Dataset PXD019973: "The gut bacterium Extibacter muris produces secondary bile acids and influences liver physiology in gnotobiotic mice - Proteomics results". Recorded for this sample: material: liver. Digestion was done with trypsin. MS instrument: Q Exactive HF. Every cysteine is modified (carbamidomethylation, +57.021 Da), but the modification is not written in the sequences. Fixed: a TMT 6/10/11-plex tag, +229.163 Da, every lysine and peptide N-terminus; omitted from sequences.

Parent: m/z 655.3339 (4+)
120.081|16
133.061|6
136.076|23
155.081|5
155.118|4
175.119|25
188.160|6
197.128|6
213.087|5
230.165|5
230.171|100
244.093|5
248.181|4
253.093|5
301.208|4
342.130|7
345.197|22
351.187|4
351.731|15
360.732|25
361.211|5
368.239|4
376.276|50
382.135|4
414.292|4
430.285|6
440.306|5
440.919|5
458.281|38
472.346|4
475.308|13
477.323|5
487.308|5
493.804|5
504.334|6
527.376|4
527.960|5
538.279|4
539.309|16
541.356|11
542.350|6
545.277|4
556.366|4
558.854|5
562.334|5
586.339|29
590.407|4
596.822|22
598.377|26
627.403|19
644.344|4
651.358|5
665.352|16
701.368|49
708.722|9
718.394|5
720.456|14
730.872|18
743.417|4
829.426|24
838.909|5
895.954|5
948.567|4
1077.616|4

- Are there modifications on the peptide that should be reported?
  Modifications to report: none.

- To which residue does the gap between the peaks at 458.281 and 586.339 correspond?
  Subtraction gives 128.058, which matches the residue mass of glutamine (Q) (128.059).

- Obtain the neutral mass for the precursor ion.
  2617.306 Da, calculated as (m/z − 1.00728) × 4.

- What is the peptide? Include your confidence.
  1. DLQDQLSEMHDELDSTKR (0.99)

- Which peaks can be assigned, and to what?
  {"175.119": "y_1", "230.171": "intact tag", "244.093": "int(QD)", "253.093": "int(HD)", "345.197": "b_1", "351.731": "y_4-H2O^2", "360.732": "y_4^2", "382.135": "int(HDE)", "430.285": "a_2", "458.281": "b_2", "539.309": "y_7^2", "586.339": "b_3", "596.822": "y_8^2", "665.352": "y_9^2", "701.368": "b_4", "720.456": "y_4", "730.872": "y_10^2", "829.426": "b_5", "838.909": "y_12^2", "948.567": "y_6", "1077.616": "y_7"}

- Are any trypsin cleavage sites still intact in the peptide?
  The enzyme failed to cut after K17, giving a count of 1.

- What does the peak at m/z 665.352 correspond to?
  The peak at m/z 665.352 is y_9^2: the last 9 residues (HDELDSTKR), charge 2+.

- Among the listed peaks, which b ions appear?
  b1, b2, b3, b4 and b5.

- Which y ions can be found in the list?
  y1, y4, y6, y7, y8, y9, y10 and y12.